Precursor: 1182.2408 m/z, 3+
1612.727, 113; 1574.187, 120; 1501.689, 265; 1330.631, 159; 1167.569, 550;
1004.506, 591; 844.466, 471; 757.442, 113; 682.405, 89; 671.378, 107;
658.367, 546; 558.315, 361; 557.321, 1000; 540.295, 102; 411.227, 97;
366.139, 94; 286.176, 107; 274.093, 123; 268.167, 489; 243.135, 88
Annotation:
internal LE	243.14
b3-H2O	268.17
b3	286.18
y4-NH3	540.30
y4	557.32
y5	658.37
y6	757.44
y7	844.47
y8	1004.51
y9	1167.57
y10	1330.63
y12	1501.69
Candidate peptides:
1) VSVLEFLLQVHGSEDQDFGNYYC(+57.02)SVTPWVR (fairly confident, 90%)
Formula: C161H234N40O49S; Precursor error: +6.7 ppm; Cleavages seen: 9 of 29; Measured neutral mass: 3543.701 Da; Order not fixed by the main ion series: V1-V3, L4-F18, G19-N20, P27-R30

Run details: The origin of the sample is Mus musculus. Sample conditions: strain: GAN-KP gastric cancer cells; material: extracellular vesicles from conditioned medium. Protease: trypsin. What were the spectra measured on? Q Exactive.